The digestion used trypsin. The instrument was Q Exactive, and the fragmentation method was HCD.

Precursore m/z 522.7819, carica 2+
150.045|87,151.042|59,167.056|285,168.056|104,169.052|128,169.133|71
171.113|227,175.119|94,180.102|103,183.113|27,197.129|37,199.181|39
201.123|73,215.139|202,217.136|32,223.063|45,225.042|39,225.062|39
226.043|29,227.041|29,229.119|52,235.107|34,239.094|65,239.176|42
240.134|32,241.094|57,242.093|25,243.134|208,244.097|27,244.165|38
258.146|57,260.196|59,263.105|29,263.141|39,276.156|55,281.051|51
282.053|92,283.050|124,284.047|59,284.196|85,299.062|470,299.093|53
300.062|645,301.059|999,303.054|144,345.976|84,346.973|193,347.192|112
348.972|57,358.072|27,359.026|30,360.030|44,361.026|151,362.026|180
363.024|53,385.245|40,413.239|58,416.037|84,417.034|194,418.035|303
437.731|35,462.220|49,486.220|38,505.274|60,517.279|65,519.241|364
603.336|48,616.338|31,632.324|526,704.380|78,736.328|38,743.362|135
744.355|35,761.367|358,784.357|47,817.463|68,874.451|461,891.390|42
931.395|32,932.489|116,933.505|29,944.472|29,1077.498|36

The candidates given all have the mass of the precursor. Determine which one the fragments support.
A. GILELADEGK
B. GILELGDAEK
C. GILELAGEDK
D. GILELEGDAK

Chosen: B (GILELGDAEK).

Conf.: almost certain, 99%
Peak identities: y2 at 276.156; y3 at 347.192; y4 at 462.220; y5 at 519.241; y6 at 632.324; y7 at 761.367; y8 at 874.451; y8^2 at 437.731; b2 at 171.113; b3 at 284.196; b4 at 413.239; y2-18 at 258.146; y7-18 at 743.362; a4 at 385.245